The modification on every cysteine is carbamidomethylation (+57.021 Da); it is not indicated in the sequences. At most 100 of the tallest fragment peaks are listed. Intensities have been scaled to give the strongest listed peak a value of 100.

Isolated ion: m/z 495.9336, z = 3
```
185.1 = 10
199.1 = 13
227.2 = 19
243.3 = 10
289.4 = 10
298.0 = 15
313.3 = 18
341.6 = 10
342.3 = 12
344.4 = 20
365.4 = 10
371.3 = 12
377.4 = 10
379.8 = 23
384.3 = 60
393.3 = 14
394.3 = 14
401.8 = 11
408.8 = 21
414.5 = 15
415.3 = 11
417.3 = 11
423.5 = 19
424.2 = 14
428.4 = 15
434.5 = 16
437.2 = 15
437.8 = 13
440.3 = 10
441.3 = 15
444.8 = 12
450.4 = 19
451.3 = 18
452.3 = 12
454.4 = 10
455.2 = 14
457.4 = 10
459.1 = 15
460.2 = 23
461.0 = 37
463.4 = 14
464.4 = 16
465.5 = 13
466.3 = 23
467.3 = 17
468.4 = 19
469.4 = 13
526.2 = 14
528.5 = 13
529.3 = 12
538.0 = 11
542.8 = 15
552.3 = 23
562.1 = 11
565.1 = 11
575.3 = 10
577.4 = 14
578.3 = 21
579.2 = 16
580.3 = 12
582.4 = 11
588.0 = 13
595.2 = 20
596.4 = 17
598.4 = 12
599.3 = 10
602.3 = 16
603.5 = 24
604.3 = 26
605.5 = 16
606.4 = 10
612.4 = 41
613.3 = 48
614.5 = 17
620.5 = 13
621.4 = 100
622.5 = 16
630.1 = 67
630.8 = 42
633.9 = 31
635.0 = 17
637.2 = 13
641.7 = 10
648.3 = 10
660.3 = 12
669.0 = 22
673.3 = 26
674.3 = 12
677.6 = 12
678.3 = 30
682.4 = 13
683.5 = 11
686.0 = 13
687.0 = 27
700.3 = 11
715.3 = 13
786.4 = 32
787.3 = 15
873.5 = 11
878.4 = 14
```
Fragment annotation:
185.1	y1
227.2	b2
313.3	y2
384.3	y3
437.2	b8++
613.3	y5
621.4	y11-H2O++
630.1	y11++
687.0	y12++
700.3	y6
715.3	b6
786.4	b7
787.3	b7 iso1
873.5	b8
Peptide candidates:
1. IIGHFFASQTAQR(+10) (0.99)
Calculated mass: 1484.7764 Da
Precursor mass error: +1.8 ppm
Share of listed intensity explained: 25%
Source protein: Insulin-like growth factor 2 mRNA-binding protein 2 (IGF2BP2, Q9Y6M1)
Protein positions: 561-573
Taxon: Homo sapiens
Precursor neutral mass: 1484.779 Da

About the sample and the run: Source species: Homo sapiens. The sample: strain: RPE-1; material: cell lysate; extract: GFP nanotrap immunoprecipitation; silac channels: GFP (light), GFP-SNX3 (medium), GFP-SNX12 (heavy). Digestion was done with trypsin. Setup: LTQ Orbitrap Velos, CID. The fragment scans are low resolution (about ±0.5 m/z).